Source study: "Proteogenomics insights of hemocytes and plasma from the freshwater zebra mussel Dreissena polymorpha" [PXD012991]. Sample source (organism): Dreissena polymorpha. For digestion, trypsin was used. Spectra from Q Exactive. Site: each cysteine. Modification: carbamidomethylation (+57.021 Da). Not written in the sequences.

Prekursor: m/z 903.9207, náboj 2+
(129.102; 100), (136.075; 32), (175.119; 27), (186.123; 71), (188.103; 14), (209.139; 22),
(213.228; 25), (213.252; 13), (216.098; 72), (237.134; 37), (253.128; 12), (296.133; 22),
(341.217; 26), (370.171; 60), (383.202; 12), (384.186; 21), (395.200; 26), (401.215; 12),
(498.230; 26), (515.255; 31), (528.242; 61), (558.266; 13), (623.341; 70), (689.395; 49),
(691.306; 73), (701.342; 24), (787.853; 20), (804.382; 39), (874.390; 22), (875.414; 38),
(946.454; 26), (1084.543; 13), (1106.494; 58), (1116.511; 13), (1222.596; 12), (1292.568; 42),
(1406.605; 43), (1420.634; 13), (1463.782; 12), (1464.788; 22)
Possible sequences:
1) NTGKNWCAALYGTHVD	99%
PTMs: only the fixed ones
Monoisotopic mass: 1805.8155 Da
Precursor mass error: +6.3 ppm
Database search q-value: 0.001
Precursor neutral mass: 1805.827 Da
Order not fixed by the main ion series: N1-T2, G3-K4, G12-T13, V15-D16
Peaks accounted for: 136.075 [imm(Y)], 186.123 [internal GK], 188.103 [a2], 209.139 [internal HV-CO], 216.098 [b2], 237.134 [internal HV], 296.133 [internal GTH], 370.171 [y3], 383.202 [b4-H2O], 384.186 [b4-NH3], 395.200 [internal GTHV], 401.215 [b4], 498.230 [b5-NH3], 515.255 [b5], 528.242 [y5], 691.306 [y6], 701.342 [b6], 787.853 [b14^2], 804.382 [y7], 875.414 [y8], 946.454 [y9], 1106.494 [y10], 1116.511 [b10], 1292.568 [y11], 1406.605 [y12], 1420.634 [b13-NH3]